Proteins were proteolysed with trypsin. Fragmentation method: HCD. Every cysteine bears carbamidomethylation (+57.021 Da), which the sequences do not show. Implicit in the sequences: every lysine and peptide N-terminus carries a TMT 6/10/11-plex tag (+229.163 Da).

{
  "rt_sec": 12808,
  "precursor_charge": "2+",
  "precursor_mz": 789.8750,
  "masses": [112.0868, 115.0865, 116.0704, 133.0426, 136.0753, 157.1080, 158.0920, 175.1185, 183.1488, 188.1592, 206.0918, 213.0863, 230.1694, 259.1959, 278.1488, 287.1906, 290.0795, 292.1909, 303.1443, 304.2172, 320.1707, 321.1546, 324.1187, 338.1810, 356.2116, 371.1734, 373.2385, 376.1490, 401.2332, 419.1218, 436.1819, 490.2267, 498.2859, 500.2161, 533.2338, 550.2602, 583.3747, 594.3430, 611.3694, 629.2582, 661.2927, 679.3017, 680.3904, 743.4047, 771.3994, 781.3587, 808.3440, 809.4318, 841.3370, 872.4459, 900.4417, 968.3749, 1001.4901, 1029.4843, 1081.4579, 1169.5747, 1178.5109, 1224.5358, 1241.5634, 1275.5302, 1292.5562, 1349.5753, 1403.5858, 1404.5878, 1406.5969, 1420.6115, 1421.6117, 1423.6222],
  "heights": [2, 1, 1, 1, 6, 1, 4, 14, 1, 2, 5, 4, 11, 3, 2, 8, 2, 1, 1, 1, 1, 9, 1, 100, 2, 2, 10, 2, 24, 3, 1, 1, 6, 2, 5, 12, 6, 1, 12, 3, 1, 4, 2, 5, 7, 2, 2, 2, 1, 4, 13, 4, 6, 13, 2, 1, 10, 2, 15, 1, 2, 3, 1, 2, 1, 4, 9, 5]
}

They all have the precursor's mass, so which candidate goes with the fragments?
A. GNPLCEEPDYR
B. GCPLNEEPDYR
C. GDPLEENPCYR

GNPLCEEPDYR, option A.

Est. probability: 99%
Marked peaks: 175.1185: y1, 338.1810: y2, 550.2602: y4, 679.3017: y5, 808.3440: y6, 968.3749: y7, 1081.4579: y8, 1178.5109: y9, 1292.5562: y10, 287.1906: b1, 401.2332: b2, 498.2859: b3, 611.3694: b4, 771.3994: b5, 900.4417: b6, 1029.4843: b7, 1241.5634: b9, 157.1080: y1-H2O, 158.0920: y1-NH3, 320.1707: y2-H2O, 321.1546: y2-NH3, 436.1819: y3-NH3, 533.2338: y4-NH3, 661.2927: y5-H2O, 1275.5302: y10-NH3, 594.3430: b4-NH3, 1224.5358: b9-NH3, 259.1959: a1, 373.2385: a2, 583.3747: a4, 743.4047: a5, 872.4459: a6, 1001.4901: a7, 781.3587: p-NH3(2+), 213.0863: int. PD, 290.0795: int. CE, 371.1734: int. PLC, 376.1490: int. PDY, 419.1218: int. CEE, 500.2161: int. PLCE, 629.2582: int. PLCEE, 112.0868: imm(R-NH3), 133.0426: imm(C(cam)), 136.0753: imm(Y), 230.1694: tag ion